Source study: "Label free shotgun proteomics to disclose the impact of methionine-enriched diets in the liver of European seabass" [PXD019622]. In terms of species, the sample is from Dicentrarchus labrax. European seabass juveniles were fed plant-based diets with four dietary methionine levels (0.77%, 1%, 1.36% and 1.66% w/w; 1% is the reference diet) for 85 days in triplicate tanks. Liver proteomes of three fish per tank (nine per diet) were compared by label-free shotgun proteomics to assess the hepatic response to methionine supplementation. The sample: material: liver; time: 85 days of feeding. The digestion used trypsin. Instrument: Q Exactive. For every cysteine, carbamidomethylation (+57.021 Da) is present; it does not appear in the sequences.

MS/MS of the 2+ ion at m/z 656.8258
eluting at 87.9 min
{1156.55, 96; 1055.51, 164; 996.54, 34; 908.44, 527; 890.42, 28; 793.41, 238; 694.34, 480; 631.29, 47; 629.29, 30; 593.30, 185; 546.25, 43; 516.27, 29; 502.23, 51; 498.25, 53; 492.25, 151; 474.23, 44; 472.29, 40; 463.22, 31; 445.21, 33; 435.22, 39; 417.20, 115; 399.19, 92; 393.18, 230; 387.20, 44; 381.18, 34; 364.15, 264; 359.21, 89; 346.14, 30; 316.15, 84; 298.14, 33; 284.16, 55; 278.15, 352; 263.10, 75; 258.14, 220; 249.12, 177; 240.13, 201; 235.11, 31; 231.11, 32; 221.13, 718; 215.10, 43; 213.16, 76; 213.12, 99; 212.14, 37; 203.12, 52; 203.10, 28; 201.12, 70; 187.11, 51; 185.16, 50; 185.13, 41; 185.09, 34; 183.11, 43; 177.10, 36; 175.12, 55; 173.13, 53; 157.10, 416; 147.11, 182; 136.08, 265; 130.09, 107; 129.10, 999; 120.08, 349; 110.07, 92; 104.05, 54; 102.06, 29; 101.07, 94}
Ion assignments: {"147.11": "y(1)", "278.15": "y(2)", "393.18": "y(3)", "492.25": "y(4)", "593.30": "y(5)", "694.34": "y(6)", "793.41": "y(7)", "908.44": "y(8)", "1055.51": "y(9)", "1156.55": "y(10)", "157.10": "b(2)", "258.14": "b(3)", "130.09": "y(1)-NH3", "474.23": "y(4)-H2O", "890.42": "y(8)-H2O", "240.13": "b(3)-H2O", "387.20": "b(4)-H2O", "502.23": "b(5)-H2O", "129.10": "a(2)", "173.13": "VT-CO internal", "183.11": "VT-H2O internal", "185.09": "TT-H2O internal", "187.11": "DV-CO internal", "201.12": "VT internal", "203.10": "TT internal", "215.10": "DV internal", "221.13": "TF-CO internal", "231.11": "TF-H2O internal", "235.11": "FD-CO internal", "249.12": "TF internal", "263.10": "FD internal", "298.14": "DVT-H2O internal", "316.15": "DVT internal", "346.14": "VDM internal", "364.15": "TFD internal", "417.20": "DVTT internal", "463.22": "VTFD internal", "104.05": "M immonium", "120.08": "F immonium"}
Match: GVTFDVTTVDMK
Est. probability: 99%
Explained intensity: 82%
Cleavages seen: 10 of 11
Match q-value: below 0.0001
Source protein: Chloride intracellular channel protein (clic1, A0A8P4KKB7)
Location: 40-51
Residues whose order the peaks leave open: G1-V2